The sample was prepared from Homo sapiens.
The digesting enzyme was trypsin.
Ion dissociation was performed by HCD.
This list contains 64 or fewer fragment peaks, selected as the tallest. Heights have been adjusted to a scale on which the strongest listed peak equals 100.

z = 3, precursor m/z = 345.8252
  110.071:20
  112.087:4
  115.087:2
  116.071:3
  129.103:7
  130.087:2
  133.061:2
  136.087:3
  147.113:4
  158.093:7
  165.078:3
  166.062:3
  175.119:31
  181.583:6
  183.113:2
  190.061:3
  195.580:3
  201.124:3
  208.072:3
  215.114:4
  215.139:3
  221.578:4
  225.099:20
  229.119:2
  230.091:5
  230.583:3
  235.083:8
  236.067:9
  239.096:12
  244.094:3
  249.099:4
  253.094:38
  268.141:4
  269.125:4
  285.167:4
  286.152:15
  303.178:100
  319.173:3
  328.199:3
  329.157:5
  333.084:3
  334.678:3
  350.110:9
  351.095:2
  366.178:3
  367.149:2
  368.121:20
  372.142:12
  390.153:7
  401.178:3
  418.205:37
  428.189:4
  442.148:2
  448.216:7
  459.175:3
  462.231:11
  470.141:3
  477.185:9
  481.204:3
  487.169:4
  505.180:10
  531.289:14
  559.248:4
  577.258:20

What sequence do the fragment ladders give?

Neutral precursor mass: 1034.454 Da, from m/z 345.8252 at charge 3+.

From a start of water plus a proton (19.018), the y ions read from the C-terminal end:
y1 175.119: +156.101 = R
y2 303.178: +128.059 = Q
y3 418.205: +115.027 = D
y4 531.289: +113.084 = L/I
Step from the last y ion to MH+: 504.17 = a gap, left open

b fragments, read from the N-terminus, starting with one proton (1.007):
b2 253.094: +252.087 = possibly D + H (order not shown)
b3 368.121: +115.027 = D
b4 505.180: +137.059 = H

That gives {252.087}DHLDQR; these steps do not settle the rest. Each L may be isoleucine.

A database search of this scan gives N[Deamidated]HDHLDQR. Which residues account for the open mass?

252.087: N[Deamidated]H, 252.086 by calculation
Its calculated mass is 1034.453 Da, and the precursor gives 1034.454.

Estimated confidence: 99%
Annotation: 303.18 y2; 253.09 b2; 418.21 y3; 175.12 y1; 368.12 b3; 225.10 a2; 110.07 immonium H; 286.15 y2-NH3; 531.29 y4; 505.18 b4; 350.11 b3-H2O; 477.19 a4; 236.07 b2-NH3; 235.08 b2-H2O; 158.09 y1-NH3; 390.15 internal HDH; 487.17 b4-H2O; 285.17 y2-H2O; 112.09 immonium R-NH3; 401.18 y3-NH3; 244.09 internal DQ; 481.20 internal DHLD; 201.12 internal LD-CO; 334.68 y5++; 366.18 internal DHL; 351.10 b3-NH3; 367.15 b6++; 229.12 internal LD